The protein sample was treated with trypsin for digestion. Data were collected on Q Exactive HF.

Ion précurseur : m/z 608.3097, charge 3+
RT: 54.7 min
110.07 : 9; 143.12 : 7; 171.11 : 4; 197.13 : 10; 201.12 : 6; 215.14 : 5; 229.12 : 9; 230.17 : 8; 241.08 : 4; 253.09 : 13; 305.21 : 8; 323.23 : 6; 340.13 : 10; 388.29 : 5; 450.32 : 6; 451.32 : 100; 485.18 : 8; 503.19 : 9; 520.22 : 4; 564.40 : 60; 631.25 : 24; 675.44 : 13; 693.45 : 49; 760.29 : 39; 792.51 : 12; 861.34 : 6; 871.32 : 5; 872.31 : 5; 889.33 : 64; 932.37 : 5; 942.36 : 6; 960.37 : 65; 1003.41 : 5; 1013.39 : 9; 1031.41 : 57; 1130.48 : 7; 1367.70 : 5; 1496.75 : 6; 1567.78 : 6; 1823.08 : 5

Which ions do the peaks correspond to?
451.32 y1, 564.40 y2, 693.45 y3, 792.51 y4, 253.09 b2, 340.13 b3, 503.19 b4, 631.25 b5, 760.29 b6, 889.33 b7, 960.37 b8, 1031.41 b9, 1130.48 b10, 675.44 y3-H2O, 485.18 b4-H2O, 871.32 b7-H2O, 872.31 b7-NH3, 942.36 b8-H2O, 1013.39 b9-H2O, 861.34 a7, 932.37 a8, 1003.41 a9, 143.12 internal AV-CO, 171.11 internal AV, 201.12 internal VE-CO, 229.12 internal VE, 110.07 imm H, 305.21 whole tag

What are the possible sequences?
DHSYQEEAAVELK[TMTpro]
Chance of being right: 99%